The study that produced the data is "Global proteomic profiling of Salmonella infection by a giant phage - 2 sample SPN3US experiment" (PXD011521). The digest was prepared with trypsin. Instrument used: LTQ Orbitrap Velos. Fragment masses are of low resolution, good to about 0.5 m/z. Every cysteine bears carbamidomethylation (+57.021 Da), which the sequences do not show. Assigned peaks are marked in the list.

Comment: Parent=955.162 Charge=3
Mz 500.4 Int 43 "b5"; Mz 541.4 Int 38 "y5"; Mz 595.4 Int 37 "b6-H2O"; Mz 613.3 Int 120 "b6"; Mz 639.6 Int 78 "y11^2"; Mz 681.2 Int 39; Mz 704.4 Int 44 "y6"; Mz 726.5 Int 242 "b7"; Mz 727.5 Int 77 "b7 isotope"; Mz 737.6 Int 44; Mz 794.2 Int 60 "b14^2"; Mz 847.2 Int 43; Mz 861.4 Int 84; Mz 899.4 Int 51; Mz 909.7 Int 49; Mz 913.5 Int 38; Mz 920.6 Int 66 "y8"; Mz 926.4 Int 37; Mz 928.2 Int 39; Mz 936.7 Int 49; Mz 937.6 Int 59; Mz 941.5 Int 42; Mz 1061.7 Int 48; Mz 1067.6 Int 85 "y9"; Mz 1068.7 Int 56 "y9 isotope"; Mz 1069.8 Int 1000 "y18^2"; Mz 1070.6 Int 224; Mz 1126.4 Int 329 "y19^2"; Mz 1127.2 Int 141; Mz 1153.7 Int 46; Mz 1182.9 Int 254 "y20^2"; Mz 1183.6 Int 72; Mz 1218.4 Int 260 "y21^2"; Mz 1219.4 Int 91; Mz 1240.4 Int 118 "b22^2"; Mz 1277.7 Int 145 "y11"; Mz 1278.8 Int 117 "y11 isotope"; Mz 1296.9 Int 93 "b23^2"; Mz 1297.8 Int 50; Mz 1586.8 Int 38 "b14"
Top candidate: AEDIALLPSHPQWQPIFDTYGVLPR (confidence 90%)
Modified residues: none; Molecular formula: C134H199N33O37; Explained intensity: 73%